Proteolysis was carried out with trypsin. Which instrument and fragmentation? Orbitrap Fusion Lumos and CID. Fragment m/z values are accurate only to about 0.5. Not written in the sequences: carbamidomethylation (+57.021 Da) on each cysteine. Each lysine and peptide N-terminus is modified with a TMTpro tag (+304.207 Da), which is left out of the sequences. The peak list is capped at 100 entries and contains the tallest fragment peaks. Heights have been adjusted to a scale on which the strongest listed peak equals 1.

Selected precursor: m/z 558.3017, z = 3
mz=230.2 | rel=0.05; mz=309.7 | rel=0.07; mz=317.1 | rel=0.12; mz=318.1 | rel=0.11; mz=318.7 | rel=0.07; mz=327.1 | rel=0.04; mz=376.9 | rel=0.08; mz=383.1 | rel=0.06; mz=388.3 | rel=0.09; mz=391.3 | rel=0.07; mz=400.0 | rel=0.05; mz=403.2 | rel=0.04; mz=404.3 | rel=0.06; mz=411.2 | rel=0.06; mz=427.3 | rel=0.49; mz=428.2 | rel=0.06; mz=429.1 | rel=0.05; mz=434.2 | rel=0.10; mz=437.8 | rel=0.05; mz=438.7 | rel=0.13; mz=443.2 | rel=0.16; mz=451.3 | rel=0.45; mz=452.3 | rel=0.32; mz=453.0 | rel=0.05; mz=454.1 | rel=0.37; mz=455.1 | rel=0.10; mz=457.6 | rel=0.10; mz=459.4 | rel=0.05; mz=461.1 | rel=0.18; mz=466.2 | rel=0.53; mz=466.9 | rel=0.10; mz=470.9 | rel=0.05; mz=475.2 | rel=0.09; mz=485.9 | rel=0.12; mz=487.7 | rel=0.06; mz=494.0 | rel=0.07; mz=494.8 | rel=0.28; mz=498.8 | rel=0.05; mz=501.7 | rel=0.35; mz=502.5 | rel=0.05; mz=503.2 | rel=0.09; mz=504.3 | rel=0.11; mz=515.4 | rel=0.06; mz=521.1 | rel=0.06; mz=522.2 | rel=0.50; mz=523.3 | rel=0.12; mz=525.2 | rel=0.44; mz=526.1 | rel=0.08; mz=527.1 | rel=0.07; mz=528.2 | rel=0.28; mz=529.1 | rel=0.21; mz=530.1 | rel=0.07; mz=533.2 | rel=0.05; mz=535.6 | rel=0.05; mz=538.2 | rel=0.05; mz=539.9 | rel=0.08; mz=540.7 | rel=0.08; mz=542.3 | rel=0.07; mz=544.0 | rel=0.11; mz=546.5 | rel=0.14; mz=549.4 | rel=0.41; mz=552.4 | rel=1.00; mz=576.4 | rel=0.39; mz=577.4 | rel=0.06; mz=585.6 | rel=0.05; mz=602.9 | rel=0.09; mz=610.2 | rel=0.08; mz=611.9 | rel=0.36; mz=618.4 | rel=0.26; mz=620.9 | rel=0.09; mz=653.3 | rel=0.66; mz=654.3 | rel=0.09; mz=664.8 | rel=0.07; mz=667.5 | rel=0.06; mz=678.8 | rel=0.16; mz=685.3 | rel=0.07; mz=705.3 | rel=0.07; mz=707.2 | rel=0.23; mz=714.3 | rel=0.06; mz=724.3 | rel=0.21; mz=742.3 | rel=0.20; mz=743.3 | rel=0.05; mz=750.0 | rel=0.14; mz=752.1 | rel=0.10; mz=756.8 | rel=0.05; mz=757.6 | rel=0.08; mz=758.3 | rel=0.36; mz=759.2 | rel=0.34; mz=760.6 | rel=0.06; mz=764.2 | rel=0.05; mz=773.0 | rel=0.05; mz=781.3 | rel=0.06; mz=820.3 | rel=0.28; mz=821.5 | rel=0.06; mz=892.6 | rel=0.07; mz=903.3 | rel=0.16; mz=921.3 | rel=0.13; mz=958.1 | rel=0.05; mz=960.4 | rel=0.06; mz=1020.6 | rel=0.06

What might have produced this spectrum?
1. VVDSDTVQAHAAR [99%]

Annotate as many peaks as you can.
p-H2O+++ at 552.4, y6+ at 653.3, y8++ at 427.3, y5+ at 525.2, y4+ at 454.1, b7-H2O++ at 501.7, b5+ at 820.3, y10++ at 528.2, b3+ at 618.4, b6++ at 461.1, b10++ at 678.8, b12++ at 750.0, b6+ at 921.3, y3+ at 317.1, y4+ isotope at 455.1, b2+ at 503.2, y6+ isotope at 654.3, y5+ isotope at 526.1, b4+ at 705.3, b11++ at 714.3, b1+ at 404.3, b7+ at 1020.6, y6++ at 327.1

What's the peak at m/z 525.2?
It is y5+ at m/z 525.2: the last 5 residues (AHAAR), charge 1+.

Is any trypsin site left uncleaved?
None present.